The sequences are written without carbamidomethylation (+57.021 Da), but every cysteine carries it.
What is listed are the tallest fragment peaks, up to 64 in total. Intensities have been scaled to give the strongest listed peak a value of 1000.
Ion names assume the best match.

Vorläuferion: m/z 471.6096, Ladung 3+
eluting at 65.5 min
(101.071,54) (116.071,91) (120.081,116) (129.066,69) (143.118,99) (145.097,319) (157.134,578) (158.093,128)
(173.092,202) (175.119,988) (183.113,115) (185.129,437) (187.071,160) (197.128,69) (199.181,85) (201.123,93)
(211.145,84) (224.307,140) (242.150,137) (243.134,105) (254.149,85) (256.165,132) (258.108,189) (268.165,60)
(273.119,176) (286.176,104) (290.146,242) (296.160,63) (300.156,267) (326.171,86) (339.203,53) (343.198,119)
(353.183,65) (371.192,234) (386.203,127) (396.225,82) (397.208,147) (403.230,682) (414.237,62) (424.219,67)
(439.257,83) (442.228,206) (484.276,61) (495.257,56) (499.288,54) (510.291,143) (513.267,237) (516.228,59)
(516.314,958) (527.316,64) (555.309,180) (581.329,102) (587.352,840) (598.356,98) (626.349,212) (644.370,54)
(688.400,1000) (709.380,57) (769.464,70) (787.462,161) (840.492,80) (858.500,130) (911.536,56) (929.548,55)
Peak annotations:
101.071 internal AG-28
129.066 internal AG
145.097 internal TA-28
157.134 a2
158.093 y1-17
173.092 internal TA
175.119 y1
183.113 internal VT-18
185.129 b2
187.071 internal GE
201.123 internal VT
242.150 b3
243.134 internal EL
256.165 internal LAA
258.108 internal AGE
268.165 internal TAL-18
273.119 y2-17
286.176 internal TAL
290.146 y2
300.156 internal GEL
343.198 a4
353.183 b4-18
371.192 b4
386.203 y3-17
403.230 y3
484.276 b5
499.288 y4-17
516.314 y4
527.316 a6
555.309 b6
587.352 y5
598.356 a7
626.349 b7
688.400 y6
787.462 y7
840.492 y8-18
858.500 y8
911.536 y9-18
929.548 y9
Candidate peptides:
1) LAGELAAVTALLDR | very high
Mods: none; Intensity explained: 80%; Backbone bonds with an ion: 12 of 13; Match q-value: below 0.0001; From protein: ATP synthase subunit delta (atpH, A0ABY6IBP6); Residues: 30-43; Residues the ladder does not order: L1-A2

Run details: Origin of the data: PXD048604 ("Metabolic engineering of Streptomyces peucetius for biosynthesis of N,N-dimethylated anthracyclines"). The sample comes from Streptomyces peucetius subsp. caesius. Peptides were produced with trypsin as the protease. Mass spectrometer Q Exactive HF, fragmentation HCD.